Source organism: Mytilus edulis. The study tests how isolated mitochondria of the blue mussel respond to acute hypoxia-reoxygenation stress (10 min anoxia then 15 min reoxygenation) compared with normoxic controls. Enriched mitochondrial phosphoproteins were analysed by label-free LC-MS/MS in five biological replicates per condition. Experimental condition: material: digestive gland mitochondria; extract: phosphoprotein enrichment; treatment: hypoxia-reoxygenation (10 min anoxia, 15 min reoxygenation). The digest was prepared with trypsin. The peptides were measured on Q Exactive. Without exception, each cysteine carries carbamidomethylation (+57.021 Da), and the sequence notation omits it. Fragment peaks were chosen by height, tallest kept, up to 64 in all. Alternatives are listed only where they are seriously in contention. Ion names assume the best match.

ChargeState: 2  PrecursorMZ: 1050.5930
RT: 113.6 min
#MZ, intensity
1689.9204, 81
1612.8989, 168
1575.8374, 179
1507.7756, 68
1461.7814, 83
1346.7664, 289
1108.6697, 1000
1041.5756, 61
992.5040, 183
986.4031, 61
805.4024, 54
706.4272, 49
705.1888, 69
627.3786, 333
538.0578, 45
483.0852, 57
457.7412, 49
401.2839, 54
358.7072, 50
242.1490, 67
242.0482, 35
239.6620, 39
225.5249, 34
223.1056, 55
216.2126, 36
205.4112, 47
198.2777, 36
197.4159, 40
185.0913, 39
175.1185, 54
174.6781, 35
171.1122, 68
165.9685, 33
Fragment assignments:
mz,ion
171.1122,b2+
175.1185,y1+
185.0913,int. PS
242.1490,int. IQ
401.2839,y3+
627.3786,y5+
992.5040,b9+
1041.5756,precursor-H2O++
1108.6697,y10+
1346.7664,y12+
1461.7814,y13+
1575.8374,y14+
First choice: VAIQLNDTHPSLAIPELLR [very likely]
Modifications: none; Elemental formula: C94H158N26O28; Precursor mass error: -1.2 ppm; Share of listed intensity explained: 68%; Protein match: Alpha-1,4 glucan phosphorylase (MEDL_3812, A0A8S3PZL0); Residues: 324-342; Species: Mytilus edulis; Precursor neutral mass: 2099.171 Da